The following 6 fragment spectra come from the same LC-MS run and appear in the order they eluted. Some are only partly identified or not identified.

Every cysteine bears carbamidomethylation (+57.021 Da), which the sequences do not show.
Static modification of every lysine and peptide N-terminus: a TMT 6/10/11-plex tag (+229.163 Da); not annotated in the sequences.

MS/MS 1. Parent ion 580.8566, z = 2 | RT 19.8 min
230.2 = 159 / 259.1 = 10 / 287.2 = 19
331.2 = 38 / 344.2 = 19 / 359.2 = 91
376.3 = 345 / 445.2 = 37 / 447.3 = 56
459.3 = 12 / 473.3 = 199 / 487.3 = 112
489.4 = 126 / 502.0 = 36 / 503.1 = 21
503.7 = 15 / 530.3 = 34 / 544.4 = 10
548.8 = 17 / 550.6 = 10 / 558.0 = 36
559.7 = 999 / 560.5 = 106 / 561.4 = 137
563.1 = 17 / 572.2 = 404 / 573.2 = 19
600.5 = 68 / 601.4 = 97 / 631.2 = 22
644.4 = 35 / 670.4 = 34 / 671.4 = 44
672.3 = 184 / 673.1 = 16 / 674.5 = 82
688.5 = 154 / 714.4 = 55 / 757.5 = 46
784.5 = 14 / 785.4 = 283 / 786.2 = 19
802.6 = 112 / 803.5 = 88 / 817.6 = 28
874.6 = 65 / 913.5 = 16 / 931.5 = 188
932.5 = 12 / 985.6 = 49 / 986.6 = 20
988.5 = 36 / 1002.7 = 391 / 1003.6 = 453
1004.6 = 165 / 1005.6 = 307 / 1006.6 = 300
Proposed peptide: GGEQAIK
Match confidence: high
Alternative assignments: none
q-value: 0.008
Peak identities: 287.2 (b1) | 344.2 (b2) | 359.2 (y1-NH3) | 376.3 (y1) | 445.2 (a3) | 473.3 (b3) | 489.4 (y2) | 560.5 (y3) | 572.2 (precursor-H2O++) | 601.4 (b4) | 644.4 (a5) | 670.4 (y4-H2O) | 671.4 (y4-NH3) | 672.3 (b5) | 688.5 (y4) | 757.5 (a6) | 785.4 (b6) | 817.6 (y5) | 874.6 (y6)

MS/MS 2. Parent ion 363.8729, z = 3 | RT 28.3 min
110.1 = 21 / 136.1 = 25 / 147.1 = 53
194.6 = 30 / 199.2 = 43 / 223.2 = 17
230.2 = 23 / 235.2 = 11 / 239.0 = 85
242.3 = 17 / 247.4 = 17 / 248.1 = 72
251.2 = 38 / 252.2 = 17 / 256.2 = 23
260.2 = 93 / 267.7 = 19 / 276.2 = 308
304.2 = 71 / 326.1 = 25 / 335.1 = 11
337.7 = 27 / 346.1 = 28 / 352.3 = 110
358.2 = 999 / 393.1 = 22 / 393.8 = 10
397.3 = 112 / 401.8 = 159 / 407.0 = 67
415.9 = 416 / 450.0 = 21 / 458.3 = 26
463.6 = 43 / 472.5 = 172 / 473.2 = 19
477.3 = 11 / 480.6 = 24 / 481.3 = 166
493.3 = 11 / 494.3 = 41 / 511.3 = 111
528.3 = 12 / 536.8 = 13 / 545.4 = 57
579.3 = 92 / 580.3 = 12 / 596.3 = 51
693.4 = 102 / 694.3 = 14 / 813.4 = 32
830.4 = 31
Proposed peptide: no reliable match

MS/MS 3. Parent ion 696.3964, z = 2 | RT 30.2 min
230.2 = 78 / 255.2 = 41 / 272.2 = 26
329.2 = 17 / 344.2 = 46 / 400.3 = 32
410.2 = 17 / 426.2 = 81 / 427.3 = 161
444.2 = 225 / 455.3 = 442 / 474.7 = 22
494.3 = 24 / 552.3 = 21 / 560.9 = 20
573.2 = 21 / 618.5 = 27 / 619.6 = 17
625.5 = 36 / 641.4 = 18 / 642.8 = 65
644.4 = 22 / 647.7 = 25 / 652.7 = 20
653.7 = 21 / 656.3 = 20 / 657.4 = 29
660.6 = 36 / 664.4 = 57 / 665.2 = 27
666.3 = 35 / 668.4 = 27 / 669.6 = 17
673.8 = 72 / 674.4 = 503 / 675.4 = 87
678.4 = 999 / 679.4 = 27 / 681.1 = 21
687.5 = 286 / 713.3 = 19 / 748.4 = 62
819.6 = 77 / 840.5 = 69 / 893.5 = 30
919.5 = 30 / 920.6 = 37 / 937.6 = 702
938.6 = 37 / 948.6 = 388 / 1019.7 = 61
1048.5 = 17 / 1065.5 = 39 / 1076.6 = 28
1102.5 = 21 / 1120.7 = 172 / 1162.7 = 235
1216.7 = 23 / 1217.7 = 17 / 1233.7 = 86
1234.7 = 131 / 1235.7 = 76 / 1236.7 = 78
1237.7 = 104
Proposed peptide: no reliable match

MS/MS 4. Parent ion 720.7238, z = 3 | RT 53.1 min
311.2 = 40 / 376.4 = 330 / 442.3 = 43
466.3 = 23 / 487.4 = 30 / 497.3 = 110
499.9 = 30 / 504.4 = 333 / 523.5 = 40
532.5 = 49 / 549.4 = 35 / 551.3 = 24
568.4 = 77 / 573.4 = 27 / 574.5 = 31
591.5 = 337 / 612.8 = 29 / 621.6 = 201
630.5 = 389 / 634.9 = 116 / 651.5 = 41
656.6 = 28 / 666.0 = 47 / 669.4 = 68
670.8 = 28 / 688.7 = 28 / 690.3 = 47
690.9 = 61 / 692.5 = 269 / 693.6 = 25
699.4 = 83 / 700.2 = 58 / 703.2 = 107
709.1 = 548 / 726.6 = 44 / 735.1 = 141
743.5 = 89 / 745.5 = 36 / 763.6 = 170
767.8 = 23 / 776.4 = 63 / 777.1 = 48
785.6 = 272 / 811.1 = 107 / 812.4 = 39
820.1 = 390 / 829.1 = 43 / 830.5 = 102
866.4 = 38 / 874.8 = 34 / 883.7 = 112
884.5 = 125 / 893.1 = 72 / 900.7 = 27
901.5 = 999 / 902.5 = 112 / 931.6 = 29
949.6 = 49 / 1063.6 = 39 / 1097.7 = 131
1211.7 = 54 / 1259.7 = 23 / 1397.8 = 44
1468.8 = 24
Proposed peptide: unknown

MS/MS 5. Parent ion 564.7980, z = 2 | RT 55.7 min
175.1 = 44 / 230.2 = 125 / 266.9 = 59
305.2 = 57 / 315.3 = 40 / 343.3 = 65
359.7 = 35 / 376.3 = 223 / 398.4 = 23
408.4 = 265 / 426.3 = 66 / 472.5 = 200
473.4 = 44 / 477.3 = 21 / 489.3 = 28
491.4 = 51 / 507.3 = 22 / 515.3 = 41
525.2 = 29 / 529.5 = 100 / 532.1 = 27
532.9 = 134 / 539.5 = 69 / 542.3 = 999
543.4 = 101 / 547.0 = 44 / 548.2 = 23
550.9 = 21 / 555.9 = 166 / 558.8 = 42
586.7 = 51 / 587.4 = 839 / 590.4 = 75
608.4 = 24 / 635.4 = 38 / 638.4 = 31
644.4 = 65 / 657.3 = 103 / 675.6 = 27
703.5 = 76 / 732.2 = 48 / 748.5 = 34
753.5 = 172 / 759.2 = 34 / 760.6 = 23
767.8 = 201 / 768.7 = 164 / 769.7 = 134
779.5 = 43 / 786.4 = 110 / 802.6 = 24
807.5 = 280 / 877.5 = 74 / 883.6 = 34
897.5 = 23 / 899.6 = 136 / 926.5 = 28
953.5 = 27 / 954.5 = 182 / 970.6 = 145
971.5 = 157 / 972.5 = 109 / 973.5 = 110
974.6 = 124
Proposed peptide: LEDGYFR
Match confidence: high
Alternative assignments: none
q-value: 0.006
Peak identities: 175.1 (y1) | 305.2 (y2-NH3) | 315.3 (a1) | 343.3 (b1) | 472.5 (b2) | 473.4 (b2 isotope) | 525.2 (y4-NH3) | 542.3 (y4) | 543.4 (y4 isotope) | 555.9 (precursor-H2O++) | 587.4 (b3) | 644.4 (b4) | 657.3 (y5) | 786.4 (y6) | 807.5 (b5) | 926.5 (a6) | 954.5 (b6)

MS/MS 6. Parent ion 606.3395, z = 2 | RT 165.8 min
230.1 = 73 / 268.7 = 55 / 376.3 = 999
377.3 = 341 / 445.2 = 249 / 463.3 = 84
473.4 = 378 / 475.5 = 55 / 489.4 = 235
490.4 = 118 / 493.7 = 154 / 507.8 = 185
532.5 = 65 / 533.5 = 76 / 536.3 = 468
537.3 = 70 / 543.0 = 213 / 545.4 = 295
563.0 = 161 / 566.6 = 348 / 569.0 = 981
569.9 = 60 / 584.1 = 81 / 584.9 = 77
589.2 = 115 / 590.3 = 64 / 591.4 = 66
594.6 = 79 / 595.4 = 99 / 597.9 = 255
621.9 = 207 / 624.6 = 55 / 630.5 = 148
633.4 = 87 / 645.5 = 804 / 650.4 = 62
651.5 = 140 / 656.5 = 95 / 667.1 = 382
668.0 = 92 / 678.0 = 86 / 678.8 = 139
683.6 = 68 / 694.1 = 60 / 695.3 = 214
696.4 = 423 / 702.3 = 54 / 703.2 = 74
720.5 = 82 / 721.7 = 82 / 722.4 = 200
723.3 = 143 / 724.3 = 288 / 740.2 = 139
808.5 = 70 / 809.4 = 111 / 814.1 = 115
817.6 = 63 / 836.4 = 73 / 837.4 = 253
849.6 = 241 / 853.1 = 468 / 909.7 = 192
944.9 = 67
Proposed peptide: none found

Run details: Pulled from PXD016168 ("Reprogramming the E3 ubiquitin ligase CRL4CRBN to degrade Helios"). The sample was prepared from Homo sapiens. Conditions of this sample: run type: fraction series; strain: Jurkat; material: cells; health: T-cell acute lymphoblastic leukemia cell line; time: 4 hours; tmt channels: vehicle (DMSO) x3, ALV1 1 µM, ALV2 1 µM; fraction: 9. For digestion, trypsin was used. Precursors were fragmented using CID; instrument: Orbitrap Fusion Lumos. The fragment scans are low resolution (about ±0.5 m/z).